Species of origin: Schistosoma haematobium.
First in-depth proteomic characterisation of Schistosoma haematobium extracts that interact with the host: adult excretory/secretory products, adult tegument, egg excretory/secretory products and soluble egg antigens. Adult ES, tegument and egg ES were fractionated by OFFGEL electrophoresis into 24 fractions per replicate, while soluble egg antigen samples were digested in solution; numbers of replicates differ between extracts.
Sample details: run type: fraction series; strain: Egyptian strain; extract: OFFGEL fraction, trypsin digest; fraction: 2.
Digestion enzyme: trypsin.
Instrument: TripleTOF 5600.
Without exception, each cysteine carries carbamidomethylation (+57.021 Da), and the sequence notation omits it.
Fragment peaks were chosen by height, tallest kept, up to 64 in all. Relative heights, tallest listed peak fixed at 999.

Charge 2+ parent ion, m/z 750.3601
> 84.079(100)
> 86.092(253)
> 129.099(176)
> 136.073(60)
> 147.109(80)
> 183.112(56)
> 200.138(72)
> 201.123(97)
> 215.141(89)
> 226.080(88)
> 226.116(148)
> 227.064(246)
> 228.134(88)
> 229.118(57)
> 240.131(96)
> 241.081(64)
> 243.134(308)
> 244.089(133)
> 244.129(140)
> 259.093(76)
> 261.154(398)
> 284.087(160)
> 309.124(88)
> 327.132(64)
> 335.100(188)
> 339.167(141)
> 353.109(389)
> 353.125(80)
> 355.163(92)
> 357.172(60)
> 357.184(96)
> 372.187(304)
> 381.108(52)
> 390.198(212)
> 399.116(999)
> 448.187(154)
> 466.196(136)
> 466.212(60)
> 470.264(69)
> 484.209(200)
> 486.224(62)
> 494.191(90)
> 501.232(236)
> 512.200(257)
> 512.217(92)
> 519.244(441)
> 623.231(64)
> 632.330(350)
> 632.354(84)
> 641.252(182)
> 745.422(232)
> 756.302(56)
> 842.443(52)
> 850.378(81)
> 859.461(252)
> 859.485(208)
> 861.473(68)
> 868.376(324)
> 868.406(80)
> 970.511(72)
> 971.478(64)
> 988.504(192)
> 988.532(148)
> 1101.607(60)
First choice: [Gln->pyro-Glu]-QDGDLENLLEENK
Match probability: 99%
Runners-up: none close
Modifications: cyclisation to pyroglutamate on the N-terminus; Error: +17.9 ppm; Bond coverage: 11 of 12; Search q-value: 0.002; Protein match: Thioredoxin (TRX-2_3, A0A095A2M4); Organism: Schistosoma haematobium; Neutral mass: 1498.706 Da; Order not shown by the fragments: Q1-D2
Fragment assignments: 399.12 is b4; 519.24 is y4; 261.15 is y2; 632.33 is y5; 868.38 is b8; 243.13 is internal LE; 372.19 is y3-H2O; 512.20 is b5; 859.46 is y7; 227.06 is b2; 501.23 is y4-H2O; 745.42 is y6; 390.20 is y3; 484.21 is a5; 988.50 is y8; 641.25 is b6; 284.09 is b3; 339.17 is internal LEN-H2O; 244.13 is y2-NH3; 84.08 is K-NH3 immonium; 201.12 is internal DL-CO; 357.18 is internal LEN; 494.19 is b5-H2O; 215.14 is internal LE-CO; 228.13 is internal NL; 850.38 is b8-H2O; 147.11 is y1; 259.09 is internal EE; 970.51 is y8-H2O; 200.14 is internal NL-CO; 470.26 is internal LENL; 623.23 is b6-H2O; 241.08 is internal EE-H2O; 971.48 is y8-NH3; 486.22 is y8-NH3(2+); 1101.61 is y9; 229.12 is internal DL; 381.11 is b4-H2O; 842.44 is y7-NH3